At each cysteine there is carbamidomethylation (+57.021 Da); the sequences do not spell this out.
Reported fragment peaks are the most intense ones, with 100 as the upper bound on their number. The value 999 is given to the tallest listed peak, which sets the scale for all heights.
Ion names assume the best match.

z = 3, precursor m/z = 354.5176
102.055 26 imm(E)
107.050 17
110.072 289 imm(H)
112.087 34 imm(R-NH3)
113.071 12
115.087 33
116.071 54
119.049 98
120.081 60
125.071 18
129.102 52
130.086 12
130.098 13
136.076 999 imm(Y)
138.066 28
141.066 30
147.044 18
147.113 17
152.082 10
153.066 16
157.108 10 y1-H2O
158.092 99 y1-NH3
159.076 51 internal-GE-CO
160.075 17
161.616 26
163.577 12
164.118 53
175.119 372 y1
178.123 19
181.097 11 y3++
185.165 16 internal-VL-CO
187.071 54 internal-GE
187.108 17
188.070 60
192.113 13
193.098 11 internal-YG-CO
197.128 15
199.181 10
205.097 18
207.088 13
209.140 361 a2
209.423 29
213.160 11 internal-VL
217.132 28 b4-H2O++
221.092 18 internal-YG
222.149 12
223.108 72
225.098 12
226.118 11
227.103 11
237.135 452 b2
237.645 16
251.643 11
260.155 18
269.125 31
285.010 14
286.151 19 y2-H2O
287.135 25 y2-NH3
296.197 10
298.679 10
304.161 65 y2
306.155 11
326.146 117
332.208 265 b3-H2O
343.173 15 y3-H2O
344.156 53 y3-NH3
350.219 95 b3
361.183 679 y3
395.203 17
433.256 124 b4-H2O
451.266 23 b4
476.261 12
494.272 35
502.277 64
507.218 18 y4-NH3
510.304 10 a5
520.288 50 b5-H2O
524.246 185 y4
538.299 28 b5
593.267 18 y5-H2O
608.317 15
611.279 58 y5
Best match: HVLTSYGER, probability 99%
Mass error: +0.8 ppm | Matched intensity: 78% | Bond coverage: 7 of 8 | Neutral mass: 1060.531 Da

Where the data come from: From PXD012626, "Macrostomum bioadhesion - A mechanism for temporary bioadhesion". This sample is of Macrostomum lignano origin. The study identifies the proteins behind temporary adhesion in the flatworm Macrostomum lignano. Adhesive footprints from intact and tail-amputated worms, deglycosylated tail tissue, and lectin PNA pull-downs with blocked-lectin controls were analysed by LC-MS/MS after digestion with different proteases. Experimental condition: strain: DV1. Protease used: trypsin. Spectra were acquired by HCD fragmentation; the instrument was Q Exactive.